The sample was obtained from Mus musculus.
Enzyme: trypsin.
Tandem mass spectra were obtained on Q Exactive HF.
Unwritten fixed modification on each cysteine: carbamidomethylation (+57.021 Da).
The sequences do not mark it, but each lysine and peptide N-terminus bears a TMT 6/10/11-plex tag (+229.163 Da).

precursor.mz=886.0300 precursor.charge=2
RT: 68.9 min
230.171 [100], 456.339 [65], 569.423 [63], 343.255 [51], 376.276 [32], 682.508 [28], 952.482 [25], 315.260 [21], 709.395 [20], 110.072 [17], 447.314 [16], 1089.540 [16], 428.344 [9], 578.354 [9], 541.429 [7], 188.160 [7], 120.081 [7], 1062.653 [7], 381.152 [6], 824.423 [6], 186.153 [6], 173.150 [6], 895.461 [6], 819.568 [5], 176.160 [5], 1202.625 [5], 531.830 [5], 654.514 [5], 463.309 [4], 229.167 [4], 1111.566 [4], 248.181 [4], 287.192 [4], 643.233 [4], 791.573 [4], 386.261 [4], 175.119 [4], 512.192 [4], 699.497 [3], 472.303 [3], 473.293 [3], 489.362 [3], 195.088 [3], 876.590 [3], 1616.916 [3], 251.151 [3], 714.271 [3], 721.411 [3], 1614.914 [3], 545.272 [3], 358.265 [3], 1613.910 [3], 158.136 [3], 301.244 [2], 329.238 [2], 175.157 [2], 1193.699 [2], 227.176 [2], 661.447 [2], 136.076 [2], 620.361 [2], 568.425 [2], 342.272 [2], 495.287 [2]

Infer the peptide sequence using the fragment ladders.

The uncharged mass of the precursor at m/z 886.0300 (2+) is 1770.045 Da.

The y series is read from the C-terminus and starts from water plus a proton (19.018):
y1 376.276: +357.258 = K(+229.16)
y2 447.314: +71.038 = A
y3 578.354: +131.040 = M
y4 709.395: +131.041 = M
y5 824.423: +115.028 = D
y6 895.461: +71.038 = A
y7 952.482: +57.021 = G
y8 1089.540: +137.058 = H
y9 1202.625: +113.085 = L/I
From the last y ion to the intact peptide (MH+): 568.43 = a gap, left open

b series, read from the N-terminus, beginning at a proton (1.007):
b1 343.255: +342.248 = L/I with the terminal +229.16
b2 456.339: +113.084 = L/I
b3 569.423: +113.084 = L/I
b4 682.508: +113.085 = L/I
b5 819.568: +137.060 = H
b6 876.590: +57.022 = G
b(n) 1062.653: +186.063 = a gap (could be W, or A + D, or E + G, in either order)
b(n) 1193.699: +131.046 = M
Delta mass, final b ion to full peptide (MH+ minus water): 559.34 = a gap, left open

With a calculated mass of 1770.030 Da, LLLLHGADMMAK is the matched peptide. The steps do not tell L from I, so the letters chosen there are not shown by the ladders.

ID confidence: 0.99
Marked peaks:
110.072 → imm H
195.088 → int HG
227.176 → int LL
230.171 → tag ion
251.151 → int LH
315.260 → a1
343.255 → b1
358.265 → y1-H2O
376.276 → y1
381.152 → int HGAD
428.344 → a2
447.314 → y2
456.339 → b2
531.830 → b8²⁺
541.429 → a3
545.272 → y8²⁺
569.423 → b3
578.354 → y3
654.514 → a4
682.508 → b4
709.395 → y4
791.573 → a5
819.568 → b5
824.423 → y5
876.590 → b6
895.461 → y6
952.482 → y7
1062.653 → b8
1089.540 → y8
1193.699 → b9
1202.625 → y9
Probable co-eluting peptide: GVSFTFGADVVSK (2+), giving b2 386.261, y2 463.309, b3 473.293, b4 620.361, y4 661.447, b5 721.411, b9 1111.566